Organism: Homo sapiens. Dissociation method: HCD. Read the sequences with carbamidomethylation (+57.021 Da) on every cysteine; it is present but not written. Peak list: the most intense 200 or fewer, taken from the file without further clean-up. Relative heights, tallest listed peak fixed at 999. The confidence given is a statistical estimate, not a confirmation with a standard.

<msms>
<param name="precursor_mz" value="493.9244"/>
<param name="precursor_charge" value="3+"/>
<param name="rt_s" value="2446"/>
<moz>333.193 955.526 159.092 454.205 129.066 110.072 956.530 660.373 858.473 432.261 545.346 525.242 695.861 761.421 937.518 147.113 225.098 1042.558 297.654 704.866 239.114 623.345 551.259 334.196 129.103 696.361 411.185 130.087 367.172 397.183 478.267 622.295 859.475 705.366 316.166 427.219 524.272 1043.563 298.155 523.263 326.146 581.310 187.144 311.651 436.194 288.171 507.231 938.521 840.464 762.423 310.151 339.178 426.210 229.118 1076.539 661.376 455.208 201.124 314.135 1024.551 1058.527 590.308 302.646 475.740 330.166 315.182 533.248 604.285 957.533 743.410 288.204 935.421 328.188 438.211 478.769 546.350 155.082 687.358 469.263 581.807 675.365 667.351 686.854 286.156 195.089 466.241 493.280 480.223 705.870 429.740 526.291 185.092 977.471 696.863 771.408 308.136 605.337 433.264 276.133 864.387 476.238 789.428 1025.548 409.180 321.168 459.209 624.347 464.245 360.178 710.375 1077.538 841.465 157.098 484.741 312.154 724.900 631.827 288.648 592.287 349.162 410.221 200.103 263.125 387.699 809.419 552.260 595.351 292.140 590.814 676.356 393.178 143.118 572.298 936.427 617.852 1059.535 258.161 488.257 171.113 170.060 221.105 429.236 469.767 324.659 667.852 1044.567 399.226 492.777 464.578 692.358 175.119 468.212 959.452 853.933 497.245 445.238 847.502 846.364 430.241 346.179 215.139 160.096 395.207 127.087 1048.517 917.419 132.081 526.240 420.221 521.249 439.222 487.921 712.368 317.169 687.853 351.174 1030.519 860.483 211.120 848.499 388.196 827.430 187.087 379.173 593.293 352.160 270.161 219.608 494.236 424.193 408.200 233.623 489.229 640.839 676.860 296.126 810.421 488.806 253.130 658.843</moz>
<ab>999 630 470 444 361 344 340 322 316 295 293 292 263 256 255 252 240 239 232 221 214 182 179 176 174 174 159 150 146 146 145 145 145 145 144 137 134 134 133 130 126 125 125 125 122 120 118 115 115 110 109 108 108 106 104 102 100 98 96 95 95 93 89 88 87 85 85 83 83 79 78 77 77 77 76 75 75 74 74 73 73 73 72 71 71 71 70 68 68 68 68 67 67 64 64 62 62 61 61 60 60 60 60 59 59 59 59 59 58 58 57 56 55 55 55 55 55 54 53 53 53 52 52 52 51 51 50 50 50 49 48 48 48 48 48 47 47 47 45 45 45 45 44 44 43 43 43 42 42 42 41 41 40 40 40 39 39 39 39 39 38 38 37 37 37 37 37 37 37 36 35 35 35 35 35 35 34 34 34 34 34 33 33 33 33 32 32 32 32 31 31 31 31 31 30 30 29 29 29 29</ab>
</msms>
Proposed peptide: AGATHSPPTDLVWK
Reliability: 0.99
Alternative assignments: none
Monoisotopic mass: 1478.7518 Da; Mass error: -0.3 ppm; Organism: Homo sapiens
Fragment annotation: 147.113 y1+, 333.193 y2+, 432.261 y3+, 545.346 y4+, 660.373 y5+, 761.421 y6+, 858.473 y7+, 429.740 y7++, 955.526 y8+, 478.267 y8++, 1042.558 y9+, 590.308 y10++, 640.839 y11++, 676.356 y12++, 704.866 y13++, 129.066 b2+, 200.103 b3+, 438.211 b5+, 219.608 b5++, 525.242 b6+, 263.125 b6++, 622.295 b7+, 311.651 b7++, 360.178 b8++, 935.421 b10+, 468.212 b10++, 1048.517 b11+, 129.103 y1-H2O+, 130.087 y1-NH3+, 315.182 y2-H2O+, 316.166 y2-NH3+, 743.410 y6-H2O+, 840.464 y7-H2O+, 937.518 y8-H2O+, 469.263 y8-H2O++, 1024.551 y9-H2O+, 581.310 y10-H2O++, 631.827 y11-H2O++, 667.351 y12-H2O++, 695.861 y13-H2O++, 507.231 b6-H2O+, 604.285 b7-H2O+, 302.646 b7-H2O++, 351.174 b8-H2O++, 917.419 b10-H2O+, 459.209 b10-H2O++, 497.245 a6+, 487.921 prec-H2O+++, 157.098 internal SP-CO, 185.092 internal SP, 201.124 internal DL-CO, 211.120 internal TH-CO, 221.105 internal TH-H2O, 225.098 internal HS, 229.118 internal DL, 239.114 internal TH, 258.161 internal VW-CO, 286.156 internal VW, 292.140 internal ATH-H2O, 296.126 internal PTD-H2O, 308.136 internal THS-H2O, 310.151 internal ATH, 312.154 internal TDL-H2O, 314.135 internal PTD, 326.146 internal THS, 328.188 internal DLV, 330.166 internal TDL, 367.172 internal GATH, 397.183 internal ATHS, 427.219 internal PTDL, 429.236 internal TDLV, 524.272 internal PPTDL, 526.291 internal PTDLV, 623.345 internal PPTDLV, 712.368 internal PTDLVW, 110.072 immonium H, 159.092 immonium W, 160.096 immonium W iso1, 317.169 y2-NH3+ iso1, 334.196 y2+ iso1, 430.241 y7++ iso1, 433.264 y3+ iso1, 469.767 y8-H2O++ iso1, 478.769 y8++ iso1, 488.257 prec-H2O+++ iso1, 526.240 b6+ iso1, 546.350 y4+ iso1, 581.807 y10-H2O++ iso1, 590.814 y10++ iso1, 624.347 internal PPTDLV iso1, 661.376 y5+ iso1, 667.852 y12-H2O++ iso1, 676.860 y12++ iso1, 696.361 y13-H2O++ iso1, 696.863 y13-H2O++ iso2, 705.366 y13++ iso1, 705.870 y13++ iso2, 762.423 y6+ iso1, 841.465 y7-H2O+ iso1, 859.475 y7+ iso1, 860.483 y7+ iso2, 936.427 b10+ iso1, 938.521 y8-H2O+ iso1, 956.530 y8+ iso1, 957.533 y8+ iso2, 1025.548 y9-H2O+ iso1, 1043.563 y9+ iso1, 1044.567 y9+ iso2